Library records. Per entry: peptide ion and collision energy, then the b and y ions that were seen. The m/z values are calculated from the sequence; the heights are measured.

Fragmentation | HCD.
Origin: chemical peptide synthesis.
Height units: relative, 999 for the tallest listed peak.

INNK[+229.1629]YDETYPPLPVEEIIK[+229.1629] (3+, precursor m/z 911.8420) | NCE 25
376.276|90 "y1"; 489.360|110 "y2"; 528.829|130 "y7 2+"; 602.444|40 "y3"; 604.311|30 "b8 2+"; 633.897|10 "y9 2+"; 682.424|999 "y10 2+"; 685.843|60 "b9 2+"
731.486|40 "y4"; 734.370|40 "b10 2+"; 763.955|30 "y11 2+"; 782.896|30 "b11 2+"; 839.438|110 "b12 2+"; 860.529|60 "y5"; 862.498|20 "b5"; 959.597|20 "y6"
977.525|20 "b6"; 1056.650|270 "y7"; 1066.541|10 "b16 2+"; 1123.083|10 "b17 2+"; 1169.734|10 "y8"; 1207.616|60 "b8"; 1266.787|90 "y9"; 1363.840|180 "y10"
1370.679|400 "b9"; 1677.869|40 "b12"

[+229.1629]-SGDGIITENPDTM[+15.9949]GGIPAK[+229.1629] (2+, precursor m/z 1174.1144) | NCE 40
317.202|70 "b1"; 374.224|40 "b2"; 376.276|330 "y1"; 447.313|60 "y2"; 489.251|529 "b3"; 544.366|999 "y3"; 546.272|280 "b4"; 657.450|50 "y4"
659.356|400 "b5"; 714.471|30 "y5"; 771.493|80 "y6"; 772.440|250 "b6"; 873.488|110 "b7"; 1002.531|160 "b8"; 1019.576|20 "y8"; 1116.573|190 "b9"
1213.626|20 "b10"; 1231.655|10 "y10"; 1328.653|60 "b11"; 1429.701|10 "b12"

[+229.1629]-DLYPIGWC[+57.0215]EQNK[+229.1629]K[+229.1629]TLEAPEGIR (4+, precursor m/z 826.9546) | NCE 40
175.119|519 "y1"; 288.203|40 "y2"; 345.197|859 "b1"; 458.281|909 "b2"; 474.267|20 "y4"; 567.354|10 "y11 3+"; 571.320|200 "y5"; 605.368|10 "y12 3+"
621.345|999 "b3"; 642.357|320 "y6"; 648.054|20 "y13 3+"; 671.898|30 "y10 2+"; 718.397|100 "b4"; 744.412|20 "y15 3+"; 771.400|80 "y7"; 774.096|20 "b13 3+"
806.439|20 "y16 3+"; 807.778|20 "b14 3+"; 825.446|30 "y17 3+"; 831.481|110 "b5"; 845.473|20 "b15 3+"; 850.527|20 "y11 2+"; 884.484|70 "y8"; 888.503|170 "b6"
895.491|40 "y19 3+"; 907.549|30 "y12 2+"; 912.166|20 "b17 3+"; 944.517|20 "b18 3+"; 971.578|20 "y13 2+"; 985.531|80 "y9"; 987.540|20 "y21 3+"; 1006.539|10 "b20 3+"
1036.099|20 "y14 2+"; 1044.233|10 "b21 3+"; 1074.582|20 "b7"; 1116.115|30 "y15 2+"; 1209.154|20 "y16 2+"; 1237.665|40 "y17 2+"; 1294.207|10 "y18 2+"; 1342.789|50 "y10"

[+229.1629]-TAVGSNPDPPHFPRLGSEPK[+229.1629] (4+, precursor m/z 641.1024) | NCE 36
237.168|26 "y2 2+"; 331.218|52 "b1"; 376.276|143 "y1"; 402.255|130 "b2"; 466.268|234 "y10 3+"; 473.328|208 "y2"; 498.619|182 "y11 3+"; 501.323|182 "b3"
530.970|493 "y12 3+"; 556.835|234 "y8 2+"; 558.345|169 "b4"; 605.995|13 "b15 3+"; 630.369|272 "y9 2+"; 645.377|208 "b5"; 698.899|285 "y10 2+"; 746.425|39 "y5"
747.425|545 "y11 2+"; 759.420|428 "b6"; 795.951|999 "y12 2+"; 853.465|13 "y13 2+"; 856.473|26 "b7"; 901.991|13 "y14 2+"; 971.500|311 "b8"; 980.516|13 "b17 2+"
1112.662|26 "y8"

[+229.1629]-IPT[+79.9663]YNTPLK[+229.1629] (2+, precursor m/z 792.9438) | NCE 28
343.254|999 "b1"; 376.276|200 "y1"; 440.307|20 "b2"; 489.360|10 "y2"; 586.413|270 "y3"; 621.321|20 "b3"; 621.820|40 "y8 2+"; 687.460|80 "y4"
801.503|70 "y5"; 898.427|10 "b5"; 964.567|140 "y6"; 1242.633|80 "y8"

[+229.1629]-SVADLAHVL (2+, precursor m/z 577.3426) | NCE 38
231.170|30 "y2"; 317.202|20 "b1"; 368.229|70 "y3"; 416.271|30 "b2"; 439.266|20 "y4"; 462.261|300 "b7 2+"; 487.308|40 "b3"; 511.795|40 "b8 2+"
602.335|400 "b4"; 715.419|350 "b5"; 786.456|999 "b6"; 923.515|10 "b7"

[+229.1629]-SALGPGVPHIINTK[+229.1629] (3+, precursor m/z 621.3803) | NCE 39
317.202|60 "b1"; 376.276|500 "y1"; 388.239|170 "b2"; 477.323|260 "y2"; 477.800|130 "y6 2+"; 501.323|280 "b3"; 523.303|340 "b9 2+"; 526.327|140 "y7 2+"
558.345|420 "b4"; 579.845|50 "b10 2+"; 591.366|539 "y3"; 681.409|30 "y11 2+"; 704.450|929 "y4"; 712.419|859 "b6"; 811.488|999 "b7"; 817.534|450 "y5"
954.593|80 "y6"; 1051.646|100 "y7"

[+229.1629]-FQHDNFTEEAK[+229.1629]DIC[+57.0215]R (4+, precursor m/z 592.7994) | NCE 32
175.119|100 "y1"; 321.682|210 "b3 2+"; 335.150|20 "y2"; 377.239|50 "b1"; 379.195|729 "b4 2+"; 436.217|599 "b5 2+"; 448.234|210 "y3"; 460.763|30 "y5 2+"
496.281|190 "y6 2+"; 505.297|420 "b2"; 509.751|250 "b6 2+"; 560.803|210 "y7 2+"; 563.261|30 "y4"; 602.646|20 "b11 3+"; 621.967|70 "y13 3+"; 624.796|70 "b8 2+"
625.324|470 "y8 2+"; 640.988|130 "b12 3+"; 642.356|110 "b3"; 675.848|999 "y9 2+"; 678.683|20 "b13 3+"; 689.317|30 "b9 2+"; 749.382|450 "y10 2+"; 757.383|60 "b4"
806.404|579 "y11 2+"; 863.917|410 "y12 2+"; 871.426|30 "b5"; 903.465|40 "b11 2+"; 932.446|20 "y13 2+"

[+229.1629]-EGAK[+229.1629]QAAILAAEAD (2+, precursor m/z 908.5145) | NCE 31
134.045|30 "y1"; 205.082|40 "y2"; 334.124|20 "y3"; 359.213|50 "b1"; 405.162|10 "y4"; 476.199|10 "y5"; 487.271|20 "b3"; 557.835|440 "b7 2+"
589.283|20 "y6"; 614.377|809 "b8 2+"; 670.919|949 "b9 2+"; 706.437|999 "b10 2+"; 741.956|659 "b11 2+"; 806.477|809 "b12 2+"; 841.996|300 "b13 2+"; 844.529|20 "b4"
972.588|20 "b5"; 1043.625|30 "b6"; 1114.662|50 "b7"; 1227.746|60 "b8"; 1340.830|30 "b9"; 1411.867|20 "b10"; 1457.816|10 "y13"; 1482.904|10 "b11"

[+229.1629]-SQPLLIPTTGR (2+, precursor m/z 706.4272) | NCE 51
175.119|290 "y1"; 232.140|90 "y2"; 317.202|559 "b1"; 333.188|70 "y3"; 445.261|999 "b2"; 531.289|160 "y5"; 542.314|150 "b3"; 644.373|40 "y6"
655.398|340 "b4"; 757.457|20 "y7"; 768.482|80 "b5"; 967.594|30 "y9"

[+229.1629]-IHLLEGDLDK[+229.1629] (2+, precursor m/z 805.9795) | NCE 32
343.254|689 "b1"; 376.276|999 "y1"; 480.313|679 "b2"; 491.303|140 "y2"; 593.397|470 "b3"; 604.387|460 "y3"; 634.856|210 "y9 2+"; 706.481|260 "b4"
719.414|80 "y4"; 776.435|440 "y5"; 835.524|280 "b5"; 892.545|60 "b6"; 905.478|350 "y6"; 1007.572|300 "b7"; 1018.562|529 "y7"; 1120.656|50 "b8"
1131.646|300 "y8"; 1235.683|240 "b9"; 1268.705|390 "y9"